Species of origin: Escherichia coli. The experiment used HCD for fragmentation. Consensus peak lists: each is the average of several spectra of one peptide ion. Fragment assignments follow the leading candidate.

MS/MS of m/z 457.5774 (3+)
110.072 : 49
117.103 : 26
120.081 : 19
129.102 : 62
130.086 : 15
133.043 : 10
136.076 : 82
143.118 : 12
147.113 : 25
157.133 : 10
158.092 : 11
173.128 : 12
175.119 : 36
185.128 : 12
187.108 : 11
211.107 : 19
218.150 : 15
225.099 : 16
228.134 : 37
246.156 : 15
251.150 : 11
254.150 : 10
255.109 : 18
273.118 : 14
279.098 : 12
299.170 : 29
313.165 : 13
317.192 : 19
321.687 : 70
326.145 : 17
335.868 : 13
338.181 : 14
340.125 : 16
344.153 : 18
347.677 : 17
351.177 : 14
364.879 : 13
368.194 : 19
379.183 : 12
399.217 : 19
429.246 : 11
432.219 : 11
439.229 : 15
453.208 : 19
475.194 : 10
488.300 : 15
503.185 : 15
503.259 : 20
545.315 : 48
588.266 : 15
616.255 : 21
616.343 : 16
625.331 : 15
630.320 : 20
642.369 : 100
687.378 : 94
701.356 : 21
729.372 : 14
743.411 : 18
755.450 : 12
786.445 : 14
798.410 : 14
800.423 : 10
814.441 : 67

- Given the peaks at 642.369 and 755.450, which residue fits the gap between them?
  The distance between the peaks is 113.081, which fits the residue mass of leucine or isoleucine (L/I), 113.084.

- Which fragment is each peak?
    642.369 y_6+
  136.076 Imm-Y
  321.687 y_6++
  110.072 Imm-H
  545.315 y_5+
  175.119 y_1+
  453.208 int(DSHL)
  340.125 int(DSH)
  503.185 b_4+
  625.331 y_6-NH3+
  488.300 y_4+
  338.181 int(SHL)
  364.879 y_10+++
  335.868 y_9+++
  755.450 y_7+
  279.098 b_2+
  158.092 y_1-NH3+
  475.194 a_4+

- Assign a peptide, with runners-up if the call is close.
  - YDSHLLPGGQKR - 99%